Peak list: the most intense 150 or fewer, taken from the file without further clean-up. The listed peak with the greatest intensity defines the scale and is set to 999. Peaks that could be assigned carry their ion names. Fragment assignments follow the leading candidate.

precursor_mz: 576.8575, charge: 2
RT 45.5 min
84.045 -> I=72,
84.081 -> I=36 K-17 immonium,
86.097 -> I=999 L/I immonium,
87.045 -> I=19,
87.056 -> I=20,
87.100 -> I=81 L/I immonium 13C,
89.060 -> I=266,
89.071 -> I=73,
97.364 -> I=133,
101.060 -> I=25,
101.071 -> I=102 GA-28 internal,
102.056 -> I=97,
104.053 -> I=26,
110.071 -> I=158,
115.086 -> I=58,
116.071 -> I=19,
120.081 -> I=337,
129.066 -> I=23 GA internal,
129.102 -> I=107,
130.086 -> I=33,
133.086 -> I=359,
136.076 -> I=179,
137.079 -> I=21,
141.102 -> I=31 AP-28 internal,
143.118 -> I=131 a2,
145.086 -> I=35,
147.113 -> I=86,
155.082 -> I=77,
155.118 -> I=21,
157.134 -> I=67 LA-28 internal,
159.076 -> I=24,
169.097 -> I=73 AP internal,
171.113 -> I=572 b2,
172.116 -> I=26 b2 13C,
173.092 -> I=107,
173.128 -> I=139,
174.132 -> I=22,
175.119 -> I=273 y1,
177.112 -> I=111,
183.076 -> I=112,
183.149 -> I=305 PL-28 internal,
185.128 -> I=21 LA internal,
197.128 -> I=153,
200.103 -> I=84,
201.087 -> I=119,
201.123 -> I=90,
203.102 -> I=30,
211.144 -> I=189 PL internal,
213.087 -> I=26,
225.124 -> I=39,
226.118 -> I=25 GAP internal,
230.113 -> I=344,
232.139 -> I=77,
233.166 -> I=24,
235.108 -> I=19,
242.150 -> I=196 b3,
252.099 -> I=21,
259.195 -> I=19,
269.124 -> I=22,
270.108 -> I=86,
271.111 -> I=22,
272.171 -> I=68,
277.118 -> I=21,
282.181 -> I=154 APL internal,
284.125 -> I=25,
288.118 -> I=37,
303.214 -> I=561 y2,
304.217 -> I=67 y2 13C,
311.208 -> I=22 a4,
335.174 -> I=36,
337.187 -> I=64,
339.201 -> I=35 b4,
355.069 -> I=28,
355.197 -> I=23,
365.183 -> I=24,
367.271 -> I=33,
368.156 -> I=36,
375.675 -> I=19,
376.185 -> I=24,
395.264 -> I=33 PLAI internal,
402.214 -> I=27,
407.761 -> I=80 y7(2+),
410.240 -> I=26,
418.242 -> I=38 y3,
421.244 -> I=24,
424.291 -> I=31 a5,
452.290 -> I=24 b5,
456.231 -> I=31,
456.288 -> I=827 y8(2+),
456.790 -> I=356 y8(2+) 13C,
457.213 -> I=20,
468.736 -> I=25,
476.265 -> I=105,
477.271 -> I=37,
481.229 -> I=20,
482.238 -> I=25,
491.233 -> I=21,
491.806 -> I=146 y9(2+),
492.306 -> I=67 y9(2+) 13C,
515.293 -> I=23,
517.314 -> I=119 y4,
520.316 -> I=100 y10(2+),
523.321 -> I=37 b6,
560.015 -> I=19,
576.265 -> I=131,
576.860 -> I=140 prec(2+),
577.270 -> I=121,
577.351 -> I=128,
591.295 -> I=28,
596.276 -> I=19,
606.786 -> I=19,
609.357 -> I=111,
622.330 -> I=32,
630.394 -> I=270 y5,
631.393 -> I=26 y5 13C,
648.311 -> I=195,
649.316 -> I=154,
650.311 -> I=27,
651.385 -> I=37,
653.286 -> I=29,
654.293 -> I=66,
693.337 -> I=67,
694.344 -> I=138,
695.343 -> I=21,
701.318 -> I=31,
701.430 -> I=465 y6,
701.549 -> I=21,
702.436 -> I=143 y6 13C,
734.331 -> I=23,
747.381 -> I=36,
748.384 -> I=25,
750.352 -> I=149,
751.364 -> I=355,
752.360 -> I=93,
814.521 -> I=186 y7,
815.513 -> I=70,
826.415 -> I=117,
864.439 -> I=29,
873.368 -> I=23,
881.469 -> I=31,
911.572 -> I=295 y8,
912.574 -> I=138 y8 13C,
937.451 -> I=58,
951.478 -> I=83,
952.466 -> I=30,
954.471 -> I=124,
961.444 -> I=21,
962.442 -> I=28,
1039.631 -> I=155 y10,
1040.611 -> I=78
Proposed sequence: IGAPLAIVDKR
Confidence: 99%
PTMs: none | Error: -1.9 ppm | Explained intensity: 51% | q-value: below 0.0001 | Order not fixed by the main ion series: none
Likely interfering peptide: TEHLDGPAGTVGDGLMR [z=3] - b3 368.16, y4 476.27, y5 591.30, y6 648.31, b6 653.29, y7 747.38

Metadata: The sample material stems from Paracoccus denitrificans SD1. Conditions of this sample: material: cells. Cleaved with trypsin. Acquisition details: instrument Orbitrap Exploris 480, fragmentation HCD.